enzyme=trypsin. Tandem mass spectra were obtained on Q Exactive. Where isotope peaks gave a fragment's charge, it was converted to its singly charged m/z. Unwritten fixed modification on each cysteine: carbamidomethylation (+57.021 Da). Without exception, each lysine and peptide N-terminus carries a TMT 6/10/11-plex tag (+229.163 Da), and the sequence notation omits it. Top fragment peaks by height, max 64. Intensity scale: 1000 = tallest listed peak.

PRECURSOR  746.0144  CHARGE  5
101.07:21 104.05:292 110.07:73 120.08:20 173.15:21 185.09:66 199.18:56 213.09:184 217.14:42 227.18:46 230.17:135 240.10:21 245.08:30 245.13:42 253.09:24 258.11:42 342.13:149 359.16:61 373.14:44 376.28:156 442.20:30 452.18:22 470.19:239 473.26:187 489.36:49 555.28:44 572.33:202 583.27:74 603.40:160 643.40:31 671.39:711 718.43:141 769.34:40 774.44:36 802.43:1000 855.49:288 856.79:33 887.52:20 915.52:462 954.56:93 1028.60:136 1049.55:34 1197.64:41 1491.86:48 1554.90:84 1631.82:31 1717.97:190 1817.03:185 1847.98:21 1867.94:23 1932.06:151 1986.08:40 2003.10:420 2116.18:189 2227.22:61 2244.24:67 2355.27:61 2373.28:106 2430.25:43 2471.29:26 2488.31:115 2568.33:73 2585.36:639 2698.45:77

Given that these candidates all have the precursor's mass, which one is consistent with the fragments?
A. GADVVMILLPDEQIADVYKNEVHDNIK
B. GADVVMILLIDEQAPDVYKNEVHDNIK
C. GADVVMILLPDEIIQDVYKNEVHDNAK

A (GADVVMILLPDEQIADVYKNEVHDNIK).

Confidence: 0.99
Explained peaks:
b6 802.43
b5 671.39
y18 2585.36
b7 915.52
y13 2003.10
imm(M) 104.05
y5 855.49
int(PDEQ) 470.19
b4 572.33
y10 1717.97
y14 2116.18
b3 473.26
y11 1817.03
int(PD) 213.09
y3 603.40
y1 376.28
y12 1932.06
int(PDE) 342.13
y4 718.43
b8 1028.60
cleaved tag 230.17
y17 2488.31
y16 2373.28
y6 954.56
y9 1554.90
y19 2698.45
int(PDEQI) 583.27
y18-NH3 2568.33
imm(H) 110.07
y15 2244.24
int(PD-CO) 185.09
y15-NH3 2227.22
y16-H2O 2355.27
int(IL-CO) 199.18
y2 489.36
int(IL) 227.18
int(DEQ) 373.14
int(MI) 245.13
int(MI-CO) 217.14
int(EQ) 258.11
y8 1197.64
y13-NH3 1986.08
a6 774.44
a5 643.40
int(DE) 245.08
y17-NH3 2471.29
int(HD) 253.09
imm(Q) 101.07
int(EQ-H2O) 240.10
a7 887.52